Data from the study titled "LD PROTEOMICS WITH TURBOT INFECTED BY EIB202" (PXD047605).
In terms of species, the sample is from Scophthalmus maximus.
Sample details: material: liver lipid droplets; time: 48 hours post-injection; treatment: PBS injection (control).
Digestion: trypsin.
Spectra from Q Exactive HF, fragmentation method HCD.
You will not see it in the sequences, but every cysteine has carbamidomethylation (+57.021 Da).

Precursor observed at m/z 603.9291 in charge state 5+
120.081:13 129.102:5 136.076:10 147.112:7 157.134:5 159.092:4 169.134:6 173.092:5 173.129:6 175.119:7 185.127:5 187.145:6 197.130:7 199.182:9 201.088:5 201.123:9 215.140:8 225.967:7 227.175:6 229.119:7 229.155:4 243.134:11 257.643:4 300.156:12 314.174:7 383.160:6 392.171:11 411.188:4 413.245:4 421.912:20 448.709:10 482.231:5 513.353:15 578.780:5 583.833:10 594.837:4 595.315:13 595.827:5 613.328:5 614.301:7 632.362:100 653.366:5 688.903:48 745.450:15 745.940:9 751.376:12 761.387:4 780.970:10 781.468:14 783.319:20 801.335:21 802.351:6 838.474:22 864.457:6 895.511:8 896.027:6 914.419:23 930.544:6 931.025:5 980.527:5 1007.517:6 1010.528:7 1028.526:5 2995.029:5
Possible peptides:
  KDGN[-17.0265]GSGTTLLEALDAILPPSRPTDKPLR: speculative
Explained peaks: 175.119 (y1); 513.353 (y4); 583.833 (y10^2); 632.362 (y11^2); 421.912 (y11^3); 688.903 (y12^2); 745.450 (y13^2); 780.970 (y14^2); 838.474 (y15^2); 930.544 (y17^2); 801.335 (b9); 914.419 (b10); 578.780 (b12^2); 614.301 (b13^2); 783.319 (b9-H2O); 392.171 (b9-H2O^2); 448.709 (b10-H2O^2); 157.134 (int(AL-CO)); 173.092 (int(EA-CO)); 185.127 (int(AL)); 187.145 (int(TL-CO)); 197.130 (int(TL-H2O)); 199.182 (int(LL-CO)); 201.088 (int(EA)); 201.123 (int(LD-CO)); 215.140 (int(TL)); 227.175 (int(LL)); 229.119 (int(LD)); 243.134 (int(LE)); 300.156 (int(ALD)); 314.174 (int(LEA)); 781.468 (y14^2 iso1)